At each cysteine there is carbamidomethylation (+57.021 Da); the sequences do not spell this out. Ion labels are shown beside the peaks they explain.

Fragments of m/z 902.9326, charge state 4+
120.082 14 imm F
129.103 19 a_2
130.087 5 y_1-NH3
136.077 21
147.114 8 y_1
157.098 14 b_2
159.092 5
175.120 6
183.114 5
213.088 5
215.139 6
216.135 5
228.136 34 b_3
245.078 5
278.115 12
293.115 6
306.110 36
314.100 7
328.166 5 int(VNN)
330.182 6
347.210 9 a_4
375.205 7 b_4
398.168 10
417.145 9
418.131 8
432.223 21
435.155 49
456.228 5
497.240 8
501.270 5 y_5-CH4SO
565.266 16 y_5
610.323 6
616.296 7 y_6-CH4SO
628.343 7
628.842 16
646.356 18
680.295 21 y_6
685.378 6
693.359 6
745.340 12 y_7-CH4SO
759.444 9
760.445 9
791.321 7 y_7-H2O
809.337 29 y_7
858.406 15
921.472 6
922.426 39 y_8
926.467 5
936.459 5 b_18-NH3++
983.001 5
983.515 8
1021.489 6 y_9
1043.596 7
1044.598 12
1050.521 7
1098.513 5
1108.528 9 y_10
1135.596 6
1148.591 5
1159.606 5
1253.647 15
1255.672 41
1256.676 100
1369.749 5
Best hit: GVAFPTCISVNNTVGHFSPLASDESVLEDGDM[Oxidation]VK
Posterior probability: 90%
Modifications: oxidation on M32; Molecular formula: C155H242N40O55S2; Theoretical neutral mass: 3607.6811 Da; Mass error: +5.6 ppm; Intensity explained: 32%; Bond coverage: 10 of 33; Organism: Arabidopsis thaliana; Precursor neutral mass: 3607.701 Da; Order not fixed by the main ion series: G1-V2, P5-E24, G30-V33

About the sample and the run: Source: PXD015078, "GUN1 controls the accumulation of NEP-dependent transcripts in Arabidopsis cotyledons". Taxon: Arabidopsis thaliana. Sample details: strain: Col-0; genotype: wild type; material: seedlings (cotyledons); treatment: lincomycin; time: 6 days after sowing; extract: soluble protein fraction. Protease used: trypsin. Instrument for these spectra: Q Exactive.